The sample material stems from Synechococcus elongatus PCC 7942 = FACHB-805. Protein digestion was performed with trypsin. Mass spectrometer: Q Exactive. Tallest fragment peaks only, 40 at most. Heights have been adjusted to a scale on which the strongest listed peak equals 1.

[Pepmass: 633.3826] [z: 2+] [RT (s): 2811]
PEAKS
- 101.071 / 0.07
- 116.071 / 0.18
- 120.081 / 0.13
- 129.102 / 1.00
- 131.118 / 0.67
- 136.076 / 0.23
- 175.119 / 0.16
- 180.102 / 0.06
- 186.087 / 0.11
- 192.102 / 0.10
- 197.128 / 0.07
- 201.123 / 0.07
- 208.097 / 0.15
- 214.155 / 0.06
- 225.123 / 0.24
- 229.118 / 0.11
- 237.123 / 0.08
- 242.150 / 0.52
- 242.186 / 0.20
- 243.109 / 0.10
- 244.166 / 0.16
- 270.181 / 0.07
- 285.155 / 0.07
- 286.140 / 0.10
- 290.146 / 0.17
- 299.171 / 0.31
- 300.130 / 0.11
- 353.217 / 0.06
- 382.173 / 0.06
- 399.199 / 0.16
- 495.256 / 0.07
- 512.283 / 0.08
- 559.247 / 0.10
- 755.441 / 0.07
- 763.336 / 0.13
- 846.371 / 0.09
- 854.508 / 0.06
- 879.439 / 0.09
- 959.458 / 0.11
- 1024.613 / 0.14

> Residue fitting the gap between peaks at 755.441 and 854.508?
Delta = 99.067; match: valine (V) (residue mass 99.068).

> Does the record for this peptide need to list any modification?
None to report.

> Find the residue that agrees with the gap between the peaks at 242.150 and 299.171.
The interval measures 57.021 and matches glycine (G), residue mass 57.021.

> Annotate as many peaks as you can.
116.071	y1 +P
244.166	y2 +K
755.441	y7
854.508	y8 +V
1024.613	y10 +GL
242.150	b2 +LQ
299.171	b3 +G
225.123	b2-NH3
214.155	a2
270.181	int GLV
285.155	int QGV
300.130	int NQG
399.199	int VNQG
101.071	imm Q

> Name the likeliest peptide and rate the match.
1. LQGLVNQGVLKP: almost certain

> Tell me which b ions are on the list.
b2 and b3.

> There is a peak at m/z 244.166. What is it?
mz=244.166; ion=y2; description=the last 2 residues (KP), charge 1+

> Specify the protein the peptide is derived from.
Tfp pilus assembly protein PilN-like (Synpcc7942_2452, Q31KD7), residues 227 to 238; it is shared, with other genes numbering 1.